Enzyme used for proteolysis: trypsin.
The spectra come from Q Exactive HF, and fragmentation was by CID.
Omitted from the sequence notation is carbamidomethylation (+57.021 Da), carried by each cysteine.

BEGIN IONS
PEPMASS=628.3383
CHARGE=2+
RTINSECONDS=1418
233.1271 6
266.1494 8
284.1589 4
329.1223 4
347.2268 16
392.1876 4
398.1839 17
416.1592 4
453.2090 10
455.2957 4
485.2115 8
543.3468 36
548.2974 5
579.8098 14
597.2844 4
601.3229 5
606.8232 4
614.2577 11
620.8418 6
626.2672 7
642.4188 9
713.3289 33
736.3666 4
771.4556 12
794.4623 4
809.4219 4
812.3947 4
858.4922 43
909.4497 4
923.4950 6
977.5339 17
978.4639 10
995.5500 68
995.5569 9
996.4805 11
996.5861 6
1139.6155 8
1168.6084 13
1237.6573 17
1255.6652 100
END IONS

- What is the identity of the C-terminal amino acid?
  K = lysine.

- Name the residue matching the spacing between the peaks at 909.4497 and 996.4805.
  Gap of 87.0308 observed, consistent with residue mass 87.0320 for serine (S).

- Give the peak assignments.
  233.1271 -> a_2+ | 266.1494 -> PVS-H2O internal | 284.1589 -> PVS internal | 347.2268 -> y_3+ | 398.1839 -> b_3+ | 453.2090 -> HSEV internal | 485.2115 -> b_4+ | 543.3468 -> y_5+ | 579.8098 -> y_10++ | 614.2577 -> b_5+ | 642.4188 -> y_6+ | 713.3289 -> b_6+ | 771.4556 -> y_7+ | 858.4922 -> y_8+ | 909.4497 -> b_8+ | 977.5339 -> y_9-H2O+ | 978.4639 -> b_9-H2O+ | 995.5500 -> y_9+ | 996.4805 -> b_9+ | 1255.6652 -> p+

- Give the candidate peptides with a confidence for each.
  {"PYHSEVPVSLK": "99%"}

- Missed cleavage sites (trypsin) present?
  Zero missed sites.

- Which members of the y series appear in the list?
  y3, y5, y6, y7, y8, y9 and y10.